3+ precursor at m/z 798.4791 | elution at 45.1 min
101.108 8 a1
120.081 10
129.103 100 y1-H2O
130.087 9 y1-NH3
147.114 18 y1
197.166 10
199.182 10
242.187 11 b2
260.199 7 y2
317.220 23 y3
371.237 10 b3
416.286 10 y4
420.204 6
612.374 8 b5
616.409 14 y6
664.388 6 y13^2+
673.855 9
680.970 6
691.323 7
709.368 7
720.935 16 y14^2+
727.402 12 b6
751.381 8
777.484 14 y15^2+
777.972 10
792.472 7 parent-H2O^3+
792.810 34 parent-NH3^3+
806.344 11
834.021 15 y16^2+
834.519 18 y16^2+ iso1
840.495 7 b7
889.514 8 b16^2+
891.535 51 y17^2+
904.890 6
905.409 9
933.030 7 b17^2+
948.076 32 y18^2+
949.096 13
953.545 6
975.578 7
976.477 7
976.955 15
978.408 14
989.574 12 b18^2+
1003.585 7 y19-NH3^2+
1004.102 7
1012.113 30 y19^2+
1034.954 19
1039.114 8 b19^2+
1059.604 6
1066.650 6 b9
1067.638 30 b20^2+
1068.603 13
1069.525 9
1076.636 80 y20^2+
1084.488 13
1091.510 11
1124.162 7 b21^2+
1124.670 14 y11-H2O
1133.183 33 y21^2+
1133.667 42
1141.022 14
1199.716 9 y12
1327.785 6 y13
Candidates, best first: {"KIEQIDLLLQGALRADSLVGLK": "99%"}
Precursor mass error: +4.2 ppm
Share of listed intensity explained: 69%
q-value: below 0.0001
Species: Nitratidesulfovibrio vulgaris
Residues whose order the peaks leave open: G11-D16

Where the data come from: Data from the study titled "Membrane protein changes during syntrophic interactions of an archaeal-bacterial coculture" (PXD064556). Species listed for the study: Nitratidesulfovibrio vulgaris str. Hildenborough and Methanococcus maripaludis S2. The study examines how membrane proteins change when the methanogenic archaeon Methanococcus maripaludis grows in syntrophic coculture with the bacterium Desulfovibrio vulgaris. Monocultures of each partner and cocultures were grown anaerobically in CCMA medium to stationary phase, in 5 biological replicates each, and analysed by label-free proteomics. Recorded for this sample: material: whole cells; medium: CCMA medium, anaerobic, 37 °C; time: stationary phase. Peptides were produced with trypsin as the protease. Spectra were recorded on Orbitrap Exploris 480 using HCD fragmentation.